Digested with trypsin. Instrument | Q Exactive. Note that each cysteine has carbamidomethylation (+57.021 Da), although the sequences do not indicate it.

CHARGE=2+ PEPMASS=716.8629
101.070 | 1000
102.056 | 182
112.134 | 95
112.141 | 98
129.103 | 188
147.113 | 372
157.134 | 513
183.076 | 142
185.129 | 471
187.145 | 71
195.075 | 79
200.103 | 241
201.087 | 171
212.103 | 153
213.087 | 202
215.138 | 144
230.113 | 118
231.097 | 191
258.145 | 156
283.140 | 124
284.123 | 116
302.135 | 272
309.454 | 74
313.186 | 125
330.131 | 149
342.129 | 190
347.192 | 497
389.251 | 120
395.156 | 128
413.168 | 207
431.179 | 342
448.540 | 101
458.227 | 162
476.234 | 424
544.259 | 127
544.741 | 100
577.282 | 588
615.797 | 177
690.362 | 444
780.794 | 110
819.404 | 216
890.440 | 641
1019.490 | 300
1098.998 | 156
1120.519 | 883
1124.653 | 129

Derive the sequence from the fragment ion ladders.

The neutral mass is 1431.711 Da for the 2+ precursor at m/z 716.8629.

The y ions, taken from the C-terminus, build up from water plus a proton (19.018):
y1 147.113: +128.095 = K
y3 347.192: +200.079 = a gap, perhaps A + E
y4 476.234: +129.042 = E
y5 577.282: +101.048 = T
y6 690.362: +113.080 = L/I
y7 819.404: +129.042 = E
y8 890.440: +71.036 = A
y9 1019.490: +129.050 = E
y10 1120.519: +101.029 = T
Remaining mass between the last y ion and MH+: 312.20 = a mass that would fit R + R

The b ladder begins at 1.007 (a proton) and is read from the N-terminus:
b2 185.129: +184.122 = a gap, perhaps A + L/I
b3 313.186: +128.057 = Q

Putting the steps together: {184.122}QTEAELTE{200.079}K. This is not a full sequence. L stands for leucine or isoleucine, which have the same mass.

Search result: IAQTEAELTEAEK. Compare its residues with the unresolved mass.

184.122 = IA (calculated 184.121)
200.079 = AE (calculated 200.080)
Whole peptide: calculated 1431.709 Da, measured 1431.711.

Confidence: confident
Fragment annotation:
mz,ion
147.113,y1
347.192,y3
476.234,y4
577.282,y5
690.362,y6
819.404,y7
890.440,y8
1019.490,y9
1120.519,y10
185.129,b2
313.186,b3
129.103,y1-H2O
258.145,y2-H2O
458.227,y4-H2O
615.797,y11-H2O 2+
157.134,a2
183.076,int EA-H2O
187.145,int LT-CO
200.103,int AQ
201.087,int EA
212.103,int QT-H2O
213.087,int TE-H2O
215.138,int LT
230.113,int QT
231.097,int TE
284.123,int TEA-H2O
302.135,int TEA
330.131,int EAE
431.179,int TEAE
101.070,imm(Q)
102.056,imm(E)